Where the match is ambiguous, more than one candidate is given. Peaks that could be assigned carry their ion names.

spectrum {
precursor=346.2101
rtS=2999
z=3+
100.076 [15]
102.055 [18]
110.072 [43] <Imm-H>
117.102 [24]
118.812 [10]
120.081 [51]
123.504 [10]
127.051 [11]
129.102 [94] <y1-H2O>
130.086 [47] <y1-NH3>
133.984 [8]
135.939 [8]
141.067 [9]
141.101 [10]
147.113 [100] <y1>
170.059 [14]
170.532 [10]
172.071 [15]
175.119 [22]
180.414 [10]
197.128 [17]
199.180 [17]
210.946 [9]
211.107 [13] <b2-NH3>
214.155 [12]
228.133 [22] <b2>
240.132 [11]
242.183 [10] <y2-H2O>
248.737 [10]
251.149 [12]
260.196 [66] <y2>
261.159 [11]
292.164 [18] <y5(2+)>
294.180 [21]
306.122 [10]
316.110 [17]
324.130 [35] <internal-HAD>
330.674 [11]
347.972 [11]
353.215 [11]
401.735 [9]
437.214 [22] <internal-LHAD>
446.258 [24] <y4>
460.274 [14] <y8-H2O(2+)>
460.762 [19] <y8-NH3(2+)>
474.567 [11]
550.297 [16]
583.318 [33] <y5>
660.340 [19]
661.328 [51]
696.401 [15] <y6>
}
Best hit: VQLLHADLK
Confidence in the match: confident, 99%
Mods: none
Molecular formula: C47H81N13O13
Mass error: +0.8 ppm
Explained intensity: 52%
Backbone bonds with an ion: 6 of 8
Source protein: Uncharacterized protein (AXG93_496s1330, A0A176VQB0)
Measured neutral mass: 1035.608 Da

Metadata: Sample source (organism): Marchantia polymorpha. Experimental condition: run type: fraction series; material: thallus with rhizoids; pooled conditions: Tak-1, Tak-2, Mpfer-1, Mpmri-1; extract: strong cation exchange fractionation; fraction: SCX fraction 8. Protease used: trypsin. Acquisition details: instrument Q Exactive Plus, fragmentation HCD.